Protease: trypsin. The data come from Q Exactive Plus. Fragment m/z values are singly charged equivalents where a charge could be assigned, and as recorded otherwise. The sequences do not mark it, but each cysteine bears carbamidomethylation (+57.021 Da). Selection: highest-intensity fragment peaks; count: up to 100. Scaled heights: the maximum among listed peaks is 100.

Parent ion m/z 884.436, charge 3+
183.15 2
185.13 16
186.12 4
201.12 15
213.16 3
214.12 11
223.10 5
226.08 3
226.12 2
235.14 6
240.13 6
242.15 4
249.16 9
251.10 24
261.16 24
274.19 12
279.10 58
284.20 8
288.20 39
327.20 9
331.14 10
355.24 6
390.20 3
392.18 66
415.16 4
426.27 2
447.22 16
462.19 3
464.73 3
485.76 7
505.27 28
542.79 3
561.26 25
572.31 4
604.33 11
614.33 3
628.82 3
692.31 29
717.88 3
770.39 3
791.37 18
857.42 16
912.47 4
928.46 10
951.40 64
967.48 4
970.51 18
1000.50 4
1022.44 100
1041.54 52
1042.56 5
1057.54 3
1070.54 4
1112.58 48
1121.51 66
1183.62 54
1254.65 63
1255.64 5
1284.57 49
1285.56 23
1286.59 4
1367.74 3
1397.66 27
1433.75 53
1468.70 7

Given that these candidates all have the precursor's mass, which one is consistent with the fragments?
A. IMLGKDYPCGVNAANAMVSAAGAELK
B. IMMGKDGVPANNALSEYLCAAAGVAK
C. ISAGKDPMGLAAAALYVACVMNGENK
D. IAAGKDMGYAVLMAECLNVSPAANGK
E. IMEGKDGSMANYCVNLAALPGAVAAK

C, that is, ISAGKDPMGLAAAALYVACVMNGENK.

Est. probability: 99%
Ions assigned: 261.16 -> y2; 390.20 -> y3; 447.22 -> y4; 561.26 -> y5; 692.31 -> y6; 791.37 -> y7; 951.40 -> y8; 1022.44 -> y9; 1121.51 -> y10; 1284.57 -> y11; 1397.66 -> y12; 1468.70 -> y13; 201.12 -> b2; 572.31 -> b6; 857.42 -> b9; 970.51 -> b10; 485.76 -> b10^2; 1041.54 -> b11; 1112.58 -> b12; 1183.62 -> b13; 1254.65 -> b14; 1367.74 -> b15; 185.13 -> int LA; 186.12 -> int GK; 214.12 -> int AAA; 242.15 -> int GLA; 327.20 -> int LAAA; 331.14 -> int VAC; 462.19 -> int ACVM